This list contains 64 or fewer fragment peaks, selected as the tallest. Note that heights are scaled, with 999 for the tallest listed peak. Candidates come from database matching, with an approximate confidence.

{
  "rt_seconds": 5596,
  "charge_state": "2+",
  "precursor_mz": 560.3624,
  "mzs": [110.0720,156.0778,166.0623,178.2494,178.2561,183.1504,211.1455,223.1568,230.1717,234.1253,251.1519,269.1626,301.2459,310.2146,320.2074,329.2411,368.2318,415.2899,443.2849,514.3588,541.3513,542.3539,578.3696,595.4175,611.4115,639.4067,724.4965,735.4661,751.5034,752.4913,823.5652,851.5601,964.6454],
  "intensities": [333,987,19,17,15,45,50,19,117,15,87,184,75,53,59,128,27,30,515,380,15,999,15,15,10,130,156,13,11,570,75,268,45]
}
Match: (+229.16)-VNVPIVLH [tentative, 50%]; or (+229.16)-VNVPLVLH [tentative, 50%]
Precursor neutral mass: 1118.710 Da
Assigned peaks for the leading candidate: 542.35 [b3]; 156.08 [y1]; 752.49 [b5]; 443.28 [b2]; 514.36 [a3]; 110.07 [immonium H]; 851.56 [b6]; 269.16 [y2]; 724.50 [a5]; 639.41 [b4]; 329.24 [b1]; 230.17 [whole tag]; 251.15 [y2-H2O]; 301.25 [a1]; 823.57 [a6]; 310.21 [VPI internal]; 211.15 [PI internal]; 183.15 [PI-CO internal]; 964.65 [b7]; 415.29 [a2]; 368.23 [y3]; 578.37 [y5]; 735.47 [b5-NH3]; 611.41 [a4]

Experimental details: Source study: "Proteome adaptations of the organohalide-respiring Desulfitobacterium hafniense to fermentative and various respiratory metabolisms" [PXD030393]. The specimen is from Desulfitobacterium hafniense DCB-2. Conditions of this sample: strain: DCB-2; material: cells; extract: OFF-Gel peptide fraction; fraction: 10. Digestion protease: trypsin. Instrument used: Orbitrap Fusion Lumos. Fragmentation used: HCD.